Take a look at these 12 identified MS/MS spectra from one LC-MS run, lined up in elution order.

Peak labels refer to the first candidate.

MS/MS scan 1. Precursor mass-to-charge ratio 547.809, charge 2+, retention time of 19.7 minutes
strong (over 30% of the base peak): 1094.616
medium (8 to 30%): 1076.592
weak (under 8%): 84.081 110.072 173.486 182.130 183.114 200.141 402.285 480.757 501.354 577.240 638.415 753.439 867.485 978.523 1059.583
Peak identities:
mz,ion
402.29,y3 +RKV
501.35,y4 +V
638.42,y5 +H
753.44,y6 +D
867.49,y7 +N
577.24,b5-NH3
480.76,b8-NH3^2+
200.14,a2
1094.62,precursor
84.08,immonium K-NH3
110.07,immonium H
Proposed peptides:
#1 QVNDHVRKV (confidence 90%)
Modifications: none
Calculated mass: 1093.5992 Da
Share of listed intensity explained: 78%
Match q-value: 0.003
Protein: Nebulin (NEB, P20929)
Location: 6528-6536
Observed mass: 1093.603 Da

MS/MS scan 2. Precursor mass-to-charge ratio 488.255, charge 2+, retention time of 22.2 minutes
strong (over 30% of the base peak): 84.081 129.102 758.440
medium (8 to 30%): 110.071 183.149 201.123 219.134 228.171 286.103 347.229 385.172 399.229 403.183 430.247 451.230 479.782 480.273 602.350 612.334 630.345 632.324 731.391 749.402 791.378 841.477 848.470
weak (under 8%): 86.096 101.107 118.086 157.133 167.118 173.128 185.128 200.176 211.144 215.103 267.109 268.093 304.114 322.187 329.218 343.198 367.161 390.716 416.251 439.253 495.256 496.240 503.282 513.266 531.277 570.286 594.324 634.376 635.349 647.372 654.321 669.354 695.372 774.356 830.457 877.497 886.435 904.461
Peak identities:
mz,ion
654.32,y6
791.38,y7 +H
904.46,y8 +I
185.13,b2 +AI
322.19,b3 +H
451.23,b4 +E
635.35,b6 +IA
774.36,y7-NH3
167.12,b2-H2O
157.13,a2
86.10,immonium L/I
110.07,immonium H
Proposed peptides:
#1 AIHEIAHNA (confidence 90%)
Modifications: none
Calculated mass: 974.4934 Da
Share of listed intensity explained: 14%
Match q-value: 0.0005
Protein: Sphingolipid delta(4)-desaturase DES1 (DEGS1, O15121)
Location: 87-95
Observed mass: 974.495 Da

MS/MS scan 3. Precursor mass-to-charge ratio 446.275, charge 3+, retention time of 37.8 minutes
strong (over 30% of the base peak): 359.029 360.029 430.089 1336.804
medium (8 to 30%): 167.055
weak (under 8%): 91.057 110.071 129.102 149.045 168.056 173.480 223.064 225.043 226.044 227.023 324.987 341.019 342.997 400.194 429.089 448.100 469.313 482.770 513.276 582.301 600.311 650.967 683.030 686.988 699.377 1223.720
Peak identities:
mz,ion
469.31,y8^2+
400.19,b3 +RQD
513.28,b4 +I
600.31,b5 +S
699.38,b6 +V
482.77,b8^2+ +HK
582.30,b5-H2O
1336.80,precursor
110.07,immonium H
Proposed peptides:
#1 RQDISVHKLKL (confidence 90%)
Modifications: none
Calculated mass: 1335.7987 Da
Share of listed intensity explained: 22%
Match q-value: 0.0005
Protein: U3 small nucleolar ribonucleoprotein protein MPP10 (MPHOSPH10, O00566)
Location: 671-681
Observed mass: 1335.803 Da

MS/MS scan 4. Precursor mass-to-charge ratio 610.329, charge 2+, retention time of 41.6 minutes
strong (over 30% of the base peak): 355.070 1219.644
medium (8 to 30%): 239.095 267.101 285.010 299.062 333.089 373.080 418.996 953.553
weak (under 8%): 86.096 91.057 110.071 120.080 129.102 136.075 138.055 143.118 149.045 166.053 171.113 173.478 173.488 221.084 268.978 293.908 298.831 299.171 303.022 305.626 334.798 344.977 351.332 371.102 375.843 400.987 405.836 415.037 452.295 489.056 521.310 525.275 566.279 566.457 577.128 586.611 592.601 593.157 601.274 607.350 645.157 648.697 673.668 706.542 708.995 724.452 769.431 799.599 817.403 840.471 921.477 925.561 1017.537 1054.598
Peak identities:
mz,ion
166.05,y1 +M[+15.9949]
267.10,y2 +T
921.48,y9
525.28,y10^2+ +Q
171.11,b2 +AV
299.17,b3 +Q
769.43,b8
840.47,b9 +A
953.55,b10 +I
1054.60,b11 +T
143.12,a2
925.56,a10
1219.64,precursor
86.10,immonium L/I
Proposed peptides:
#1 AVQGGRLSAITM[+15.9949] (confidence 90%)
Modifications: oxidation on M12
Calculated mass: 1218.6391 Da
Share of listed intensity explained: 30%
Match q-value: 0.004
Protein: Protein polybromo-1 (PBRM1, Q86U86)
Location: 336-347
Observed mass: 1218.643 Da

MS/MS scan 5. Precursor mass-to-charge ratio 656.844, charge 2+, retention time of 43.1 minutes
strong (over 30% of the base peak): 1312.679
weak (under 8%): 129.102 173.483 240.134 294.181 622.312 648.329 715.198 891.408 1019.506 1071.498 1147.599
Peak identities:
mz,ion
294.18,y2 +KF
1071.50,y8
891.41,b7
1019.51,b8 +K
1147.60,b9 +K
648.33,precursor-NH3^2+
1312.68,precursor
Proposed peptides:
#1 KLDEEFEKKF (confidence 90%)
Modifications: none
Calculated mass: 1311.6711 Da
Share of listed intensity explained: 91%
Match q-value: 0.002
Protein: HMG box transcription factor BBX (BBX, Q8WY36)
Location: 688-697
Observed mass: 1311.673 Da

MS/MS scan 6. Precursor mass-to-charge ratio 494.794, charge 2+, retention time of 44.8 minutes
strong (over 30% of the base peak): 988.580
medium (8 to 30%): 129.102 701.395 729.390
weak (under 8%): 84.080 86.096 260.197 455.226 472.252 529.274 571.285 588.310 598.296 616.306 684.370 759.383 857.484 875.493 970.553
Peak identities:
mz,ion
260.20,y2 +KL
472.25,b4
529.27,b5 +G
616.31,b6 +S
729.39,b7 +L
857.48,b8 +K
455.23,b4-NH3
598.30,b6-H2O
588.31,a6
701.40,a7
988.58,precursor
84.08,immonium K-NH3
86.10,immonium L/I
Proposed peptides:
#1 RLSDGSLKL (confidence 99%)
Modifications: none
Calculated mass: 987.5713 Da
Share of listed intensity explained: 87%
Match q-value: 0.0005
Protein: General transcription factor 3C polypeptide 2 (GTF3C2, Q8WUA4)
Location: 595-603
Observed mass: 987.573 Da

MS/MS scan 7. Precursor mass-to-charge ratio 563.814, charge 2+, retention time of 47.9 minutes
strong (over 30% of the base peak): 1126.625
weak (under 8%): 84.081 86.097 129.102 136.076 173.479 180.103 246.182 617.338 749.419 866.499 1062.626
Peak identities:
mz,ion
246.18,y2 +KV
866.50,y7
617.34,b5
1126.63,precursor
84.08,immonium K-NH3
86.10,immonium L/I
136.08,immonium Y
Proposed peptides:
#1 LM[+15.9949]LKDYTKV (confidence 90%)
Modifications: oxidation on M2
Calculated mass: 1125.6104 Da
Share of listed intensity explained: 87%
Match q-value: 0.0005
Protein: Melanoma-associated antigen D1 (MAGED1, Q9Y5V3)
Location: 482-490
Observed mass: 1125.613 Da

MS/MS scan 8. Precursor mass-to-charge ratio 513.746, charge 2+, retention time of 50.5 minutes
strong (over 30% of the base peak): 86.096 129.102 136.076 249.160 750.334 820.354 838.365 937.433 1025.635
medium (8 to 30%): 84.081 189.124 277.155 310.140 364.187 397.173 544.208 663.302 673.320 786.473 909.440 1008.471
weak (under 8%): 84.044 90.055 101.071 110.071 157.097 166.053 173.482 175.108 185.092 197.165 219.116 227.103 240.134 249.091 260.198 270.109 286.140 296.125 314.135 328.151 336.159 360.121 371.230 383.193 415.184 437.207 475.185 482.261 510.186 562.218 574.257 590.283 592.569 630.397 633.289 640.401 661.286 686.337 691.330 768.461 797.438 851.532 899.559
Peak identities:
mz,ion
90.06,y1 +A
189.12,y2 +V
336.16,y3 +M[+15.9949]
437.21,y4 +T
663.30,y6 +PE
750.33,y7 +S
277.16,b2 +YI
364.19,b3 +S
590.28,b5 +PE
691.33,b6 +T
838.37,b7 +M[+15.9949]
937.43,b8 +V
686.34,y7-CH4SO
673.32,b6-H2O
820.35,b7-H2O
249.16,a2
909.44,a8
157.10,internal SP-CO
185.09,internal SP
227.10,internal PE
249.09,internal TM[+15.9949]
296.13,internal SPE-H2O
310.14,internal PET-H2O
314.14,internal SPE
328.15,internal PET
415.18,internal SPET
475.19,internal PETM[+15.9949]
574.26,internal PETM[+15.9949]V
84.04,immonium E-H2O
86.10,immonium L/I
136.08,immonium Y
Proposed peptides:
#1 YISPETM[+15.9949]VA (confidence 99%)
Modifications: oxidation on M7
Calculated mass: 1025.4739 Da
Share of listed intensity explained: 65%
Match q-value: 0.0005
Protein: M-phase inducer phosphatase 2 (CDC25B, P30305)
Location: 414-422
Observed mass: 1025.477 Da

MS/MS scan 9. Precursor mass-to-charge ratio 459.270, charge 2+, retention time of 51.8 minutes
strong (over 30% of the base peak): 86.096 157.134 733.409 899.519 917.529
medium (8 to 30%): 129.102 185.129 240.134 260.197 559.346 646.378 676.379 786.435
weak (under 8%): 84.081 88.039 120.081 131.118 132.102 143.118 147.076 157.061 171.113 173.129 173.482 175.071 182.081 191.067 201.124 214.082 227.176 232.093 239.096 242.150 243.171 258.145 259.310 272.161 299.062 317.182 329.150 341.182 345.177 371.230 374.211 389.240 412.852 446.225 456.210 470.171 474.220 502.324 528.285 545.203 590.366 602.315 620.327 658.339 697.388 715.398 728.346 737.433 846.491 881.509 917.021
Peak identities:
mz,ion
132.10,y1 +L
260.20,y2 +K
389.24,y3 +E
502.32,y4 +L
559.35,y5 +G
646.38,y6 +S
733.41,y7 +S
846.49,y8 +L
185.13,b2 +AL
272.16,b3 +S
658.34,b7
786.44,b8 +K
243.17,y2-NH3
371.23,y3-H2O
715.40,y7-H2O
341.18,b4-H2O
157.13,a2
917.53,precursor
143.12,internal GL-CO
147.08,internal SS-CO
157.06,internal SS-H2O
171.11,internal GL
173.13,internal LS-CO
175.07,internal SS
201.12,internal LS
214.08,internal SSG-H2O
232.09,internal SSG
240.13,internal EK-H2O
258.15,internal EK
345.18,internal LSSG
84.08,immonium K-NH3
86.10,immonium L/I
Proposed peptides:
#1 ALSSGLEKL (confidence 99%)
Modifications: none
Calculated mass: 916.5229 Da
Share of listed intensity explained: 77%
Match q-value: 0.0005
Protein: Rab11 family-interacting protein 5 (RAB11FIP5, Q9BXF6)
Location: 551-559
Observed mass: 916.525 Da

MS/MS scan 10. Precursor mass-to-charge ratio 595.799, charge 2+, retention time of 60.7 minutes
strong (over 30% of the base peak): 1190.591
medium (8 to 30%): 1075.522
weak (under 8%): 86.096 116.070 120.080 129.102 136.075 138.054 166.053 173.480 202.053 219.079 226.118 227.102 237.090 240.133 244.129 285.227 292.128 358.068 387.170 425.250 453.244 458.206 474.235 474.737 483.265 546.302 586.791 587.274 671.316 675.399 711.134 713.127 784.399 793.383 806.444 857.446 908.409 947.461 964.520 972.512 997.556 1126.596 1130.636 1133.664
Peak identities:
mz,ion
116.07,y1 +P
244.13,y2 +Q
972.51,y10
219.08,b2 +AM[+15.9949]
387.17,b4 +PA
458.21,b5 +A
671.32,b8 +GGV
784.40,b9 +L
947.46,b10 +Y
1075.52,b11 +Q
226.12,y2-H2O
227.10,y2-NH3
586.79,precursor-H2O^2+
1190.59,precursor
240.13,internal PAA
453.24,internal PAAGGV
86.10,immonium L/I
136.08,immonium Y
Proposed peptides:
#1 AM[+15.9949]PAAGGVLYQP (confidence 99%)
Modifications: oxidation on M2
Calculated mass: 1189.5801 Da
Share of listed intensity explained: 71%
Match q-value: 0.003
Protein: Hepatocyte growth factor-regulated tyrosine kinase substrate (HGS, O14964)
Location: 572-583
Observed mass: 1189.583 Da

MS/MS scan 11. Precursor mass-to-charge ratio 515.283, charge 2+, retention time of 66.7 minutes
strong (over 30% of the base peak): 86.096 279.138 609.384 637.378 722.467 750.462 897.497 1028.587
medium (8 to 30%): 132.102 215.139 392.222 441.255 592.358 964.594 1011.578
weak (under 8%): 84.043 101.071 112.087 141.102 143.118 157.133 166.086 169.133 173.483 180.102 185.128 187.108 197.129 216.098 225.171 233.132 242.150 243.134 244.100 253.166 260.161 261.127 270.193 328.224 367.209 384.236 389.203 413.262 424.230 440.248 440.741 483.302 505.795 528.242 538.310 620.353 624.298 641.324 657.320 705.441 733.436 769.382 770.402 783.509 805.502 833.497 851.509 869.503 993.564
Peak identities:
mz,ion
132.10,y1 +I
260.16,y2 +Q
185.13,b2 +AL
657.32,b6
770.40,b7 +I
242.15,y2-H2O
243.13,y2-NH3
157.13,a2
84.04,immonium E-H2O
86.10,immonium L/I
101.07,immonium Q
Proposed peptides:
#1 ALSQEQIQI (confidence 90%)
Modifications: none
Calculated mass: 1028.5502 Da
Share of listed intensity explained: 11%
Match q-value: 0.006
Protein: Transcription regulator protein BACH1 (BACH1, O14867)
Location: 629-637
Observed mass: 1028.551 Da
Probable second peptide in the scan: RLNGPVIM[+15.9949]L/2 at m/z 514.80, with b2 270.19, y2 279.14, b3 384.24, y3 392.22, b4 441.26, b5 538.31, b6 637.38, b7 750.46, b8 897.50

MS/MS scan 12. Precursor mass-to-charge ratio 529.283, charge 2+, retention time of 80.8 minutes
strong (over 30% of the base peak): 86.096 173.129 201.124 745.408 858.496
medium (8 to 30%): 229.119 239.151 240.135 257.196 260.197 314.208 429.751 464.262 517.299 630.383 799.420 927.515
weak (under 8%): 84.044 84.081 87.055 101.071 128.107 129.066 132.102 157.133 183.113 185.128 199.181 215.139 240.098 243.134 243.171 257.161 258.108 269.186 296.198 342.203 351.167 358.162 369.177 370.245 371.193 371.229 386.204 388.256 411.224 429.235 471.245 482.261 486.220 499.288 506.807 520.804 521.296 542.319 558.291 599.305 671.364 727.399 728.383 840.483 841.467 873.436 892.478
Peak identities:
mz,ion
558.29,y4
873.44,y7 +DSI
185.13,b2 +AL
892.48,b8
371.19,y6-NH3^2+
369.18,b4-H2O
482.26,b5-H2O
157.13,a2
84.08,immonium K-NH3
86.10,immonium L/I
Proposed peptides:
#1 ALDSITKYF (confidence 90%)
Modifications: none
Calculated mass: 1056.5492 Da
Share of listed intensity explained: 11%
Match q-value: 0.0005
Protein: Laminin subunit beta-1 (LAMB1, P07942)
Location: 1317-1325
Observed mass: 1056.551 Da
Probable second peptide in the scan: SLLDLEQKL/2 at m/z 529.81, with y1 132.10, b2 201.12, y2 260.20, b3 314.21, y3 388.26, b4 429.24, y4 517.30, b5 542.32, y5 630.38, b6 671.36, y6 745.41, b7 799.42, y7 858.50, b8 927.52

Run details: This one is from Homo sapiens. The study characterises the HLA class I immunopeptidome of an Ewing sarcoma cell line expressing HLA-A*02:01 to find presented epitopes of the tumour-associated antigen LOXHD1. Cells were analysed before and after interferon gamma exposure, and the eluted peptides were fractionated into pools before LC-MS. The sample: run type: fraction series; strain: SK-N-MC expressing HLA-A*02:01; material: cells; health: Ewing sarcoma; treatment: untreated; extract: HLA class I peptides (bb7.2 immunoprecipitation); fraction: 9. The samples were not digested with a protease. Source instrument: Orbitrap Fusion.